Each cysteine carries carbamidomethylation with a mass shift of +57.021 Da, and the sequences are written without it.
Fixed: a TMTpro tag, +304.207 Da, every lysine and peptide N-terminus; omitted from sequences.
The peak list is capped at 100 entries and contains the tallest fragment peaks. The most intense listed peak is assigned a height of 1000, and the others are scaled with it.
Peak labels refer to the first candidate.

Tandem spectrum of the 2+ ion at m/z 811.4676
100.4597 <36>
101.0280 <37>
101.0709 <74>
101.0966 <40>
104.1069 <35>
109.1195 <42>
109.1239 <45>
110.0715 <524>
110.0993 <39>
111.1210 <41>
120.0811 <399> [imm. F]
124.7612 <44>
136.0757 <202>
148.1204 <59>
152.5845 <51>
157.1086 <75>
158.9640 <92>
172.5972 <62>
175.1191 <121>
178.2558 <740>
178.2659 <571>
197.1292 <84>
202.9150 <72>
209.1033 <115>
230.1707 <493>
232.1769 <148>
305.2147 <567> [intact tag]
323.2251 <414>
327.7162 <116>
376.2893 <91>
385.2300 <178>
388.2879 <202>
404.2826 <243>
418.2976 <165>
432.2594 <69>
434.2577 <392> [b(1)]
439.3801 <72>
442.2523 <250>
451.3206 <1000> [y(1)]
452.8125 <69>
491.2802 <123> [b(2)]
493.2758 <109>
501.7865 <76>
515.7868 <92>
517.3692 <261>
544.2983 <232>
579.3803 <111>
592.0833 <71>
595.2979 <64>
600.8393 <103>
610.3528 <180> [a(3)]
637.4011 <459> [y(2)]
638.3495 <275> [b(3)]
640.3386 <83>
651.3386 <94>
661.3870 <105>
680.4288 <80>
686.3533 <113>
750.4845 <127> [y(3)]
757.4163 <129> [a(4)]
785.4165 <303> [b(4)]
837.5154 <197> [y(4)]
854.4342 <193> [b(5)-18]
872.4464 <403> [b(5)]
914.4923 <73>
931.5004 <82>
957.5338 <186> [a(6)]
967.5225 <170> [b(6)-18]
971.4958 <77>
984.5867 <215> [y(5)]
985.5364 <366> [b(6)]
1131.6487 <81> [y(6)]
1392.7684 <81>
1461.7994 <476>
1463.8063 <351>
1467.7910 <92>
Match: EGFFSLWK
Reliability: high, 99%
Mass error: +2.8 ppm | Share of listed intensity explained: 40% | Bonds covered: 7 of 7 | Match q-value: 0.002 | From protein: Mitochondrial 2-oxoglutarate/malate carrier protein (Slc25a11, Q9CR62) | Location: 273-280 | Organism: Mus musculus | Observed mass: 1620.921 Da | Order not fixed by the main ion series: none

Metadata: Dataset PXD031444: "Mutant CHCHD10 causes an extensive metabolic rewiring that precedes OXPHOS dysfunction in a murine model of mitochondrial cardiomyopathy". Taxonomy: Mus musculus. Proteolytic enzyme: trypsin. The instrument was Orbitrap Fusion Lumos, and the fragmentation method was HCD.